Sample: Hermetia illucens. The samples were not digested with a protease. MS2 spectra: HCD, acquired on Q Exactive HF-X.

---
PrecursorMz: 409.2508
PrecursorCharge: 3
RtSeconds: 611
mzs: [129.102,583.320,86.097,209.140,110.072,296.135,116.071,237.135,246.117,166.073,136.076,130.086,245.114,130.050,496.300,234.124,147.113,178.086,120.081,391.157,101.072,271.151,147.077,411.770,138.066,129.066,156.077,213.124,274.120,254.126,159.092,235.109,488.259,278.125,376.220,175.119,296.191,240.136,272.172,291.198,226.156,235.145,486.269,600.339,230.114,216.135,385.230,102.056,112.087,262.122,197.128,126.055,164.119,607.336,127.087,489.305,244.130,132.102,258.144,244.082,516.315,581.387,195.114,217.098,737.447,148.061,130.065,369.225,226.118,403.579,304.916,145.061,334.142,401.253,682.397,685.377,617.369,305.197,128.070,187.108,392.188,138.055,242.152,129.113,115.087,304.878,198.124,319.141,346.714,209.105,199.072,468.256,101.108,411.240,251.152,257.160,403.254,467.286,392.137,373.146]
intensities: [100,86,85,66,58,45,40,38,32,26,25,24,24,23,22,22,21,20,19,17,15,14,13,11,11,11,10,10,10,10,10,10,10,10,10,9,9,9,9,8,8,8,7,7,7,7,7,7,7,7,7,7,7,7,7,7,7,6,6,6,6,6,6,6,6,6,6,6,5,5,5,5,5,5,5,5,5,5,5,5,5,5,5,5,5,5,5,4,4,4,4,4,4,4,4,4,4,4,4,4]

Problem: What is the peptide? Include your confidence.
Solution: {"NRPKIQITQK": "99%"}

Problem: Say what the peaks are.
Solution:
y1-H2O 129.102
immonium L/I 86.097
y1-NH3 130.086
b4 496.300
y1 147.113
immonium Q 101.072
b2 271.151
b2-NH3 254.126
y3 376.220
b5-H2O++ 296.191
y5-NH3 600.339
immonium R-NH3 112.087
y4 489.305
y2-NH3 258.144
b6 737.447
b6++ 369.225
parent-NH3+++ 403.579
y5 617.369
b5++ 305.197
immonium R 129.113
immonium K 101.108
y2-H2O 257.160
parent-H2O+++ 403.254
b8-H2O++ 467.286

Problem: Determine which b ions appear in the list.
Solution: b2, b4, b5 and b6.

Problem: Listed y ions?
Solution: y1, y3, y4 and y5.

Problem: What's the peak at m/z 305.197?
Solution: For m/z 305.197, the assignment is b5++: the first 5 residues (NRPKI), charge 2+.